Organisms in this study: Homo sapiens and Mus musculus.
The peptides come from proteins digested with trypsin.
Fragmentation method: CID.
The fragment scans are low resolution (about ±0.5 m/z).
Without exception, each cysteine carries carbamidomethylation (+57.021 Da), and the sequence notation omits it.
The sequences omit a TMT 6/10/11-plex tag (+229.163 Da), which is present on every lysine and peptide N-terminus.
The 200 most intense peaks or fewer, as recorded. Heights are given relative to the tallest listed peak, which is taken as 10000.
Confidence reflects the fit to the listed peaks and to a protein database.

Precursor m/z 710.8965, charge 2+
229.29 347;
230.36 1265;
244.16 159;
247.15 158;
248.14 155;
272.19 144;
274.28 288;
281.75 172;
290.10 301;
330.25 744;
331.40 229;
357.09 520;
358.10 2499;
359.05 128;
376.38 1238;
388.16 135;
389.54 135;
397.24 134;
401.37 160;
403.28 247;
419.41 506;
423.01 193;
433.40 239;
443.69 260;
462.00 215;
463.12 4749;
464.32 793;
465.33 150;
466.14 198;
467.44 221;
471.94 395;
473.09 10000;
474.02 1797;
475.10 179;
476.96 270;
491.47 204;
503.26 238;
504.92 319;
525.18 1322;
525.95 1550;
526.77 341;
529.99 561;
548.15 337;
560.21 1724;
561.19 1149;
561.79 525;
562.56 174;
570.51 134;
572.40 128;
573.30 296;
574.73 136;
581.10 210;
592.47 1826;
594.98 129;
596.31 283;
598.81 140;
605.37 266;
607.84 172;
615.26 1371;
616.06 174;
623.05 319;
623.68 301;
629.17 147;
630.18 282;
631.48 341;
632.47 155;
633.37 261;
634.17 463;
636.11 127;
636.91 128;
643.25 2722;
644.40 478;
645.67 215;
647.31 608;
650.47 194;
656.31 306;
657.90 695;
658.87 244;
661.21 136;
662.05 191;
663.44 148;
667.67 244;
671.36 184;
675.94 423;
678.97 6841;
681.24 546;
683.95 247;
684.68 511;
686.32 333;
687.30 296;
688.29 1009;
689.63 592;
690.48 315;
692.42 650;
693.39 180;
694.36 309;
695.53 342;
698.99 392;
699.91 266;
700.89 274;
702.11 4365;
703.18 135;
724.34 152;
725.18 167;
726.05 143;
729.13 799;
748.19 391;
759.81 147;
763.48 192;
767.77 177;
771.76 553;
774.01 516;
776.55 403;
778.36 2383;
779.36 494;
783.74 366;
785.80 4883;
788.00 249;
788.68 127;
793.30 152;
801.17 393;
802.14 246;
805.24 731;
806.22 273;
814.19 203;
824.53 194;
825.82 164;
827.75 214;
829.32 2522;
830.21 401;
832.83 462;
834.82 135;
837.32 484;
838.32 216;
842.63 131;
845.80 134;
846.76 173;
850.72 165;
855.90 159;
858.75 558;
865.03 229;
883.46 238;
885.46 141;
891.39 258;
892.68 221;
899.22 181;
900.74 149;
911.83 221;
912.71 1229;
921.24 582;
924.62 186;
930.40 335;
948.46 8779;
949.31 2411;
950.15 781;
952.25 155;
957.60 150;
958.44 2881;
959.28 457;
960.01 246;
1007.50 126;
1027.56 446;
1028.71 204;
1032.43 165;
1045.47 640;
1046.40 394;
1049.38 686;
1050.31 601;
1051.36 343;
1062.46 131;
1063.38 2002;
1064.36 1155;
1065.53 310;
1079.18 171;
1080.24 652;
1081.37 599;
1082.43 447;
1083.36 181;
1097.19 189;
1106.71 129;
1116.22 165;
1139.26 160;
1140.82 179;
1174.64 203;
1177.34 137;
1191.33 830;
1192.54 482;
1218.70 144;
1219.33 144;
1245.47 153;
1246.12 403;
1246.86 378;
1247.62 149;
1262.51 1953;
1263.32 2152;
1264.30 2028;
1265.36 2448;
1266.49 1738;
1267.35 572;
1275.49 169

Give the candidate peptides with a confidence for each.
QDGLWESK - firm

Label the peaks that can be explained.
358.10,b1
359.05,b1+i
376.38,y1
463.12,y2
464.32,y2+i
473.09,b2
474.02,b2+i
592.47,y3
615.26,a4
643.25,b4
644.40,b4+i
702.11,p-H2O(2+)
778.36,y4
779.36,y4+i
829.32,b5
830.21,b5+i
891.39,y5
948.46,y6
949.31,y6+i
958.44,b6
959.28,b6+i
1063.38,y7
1064.36,y7+i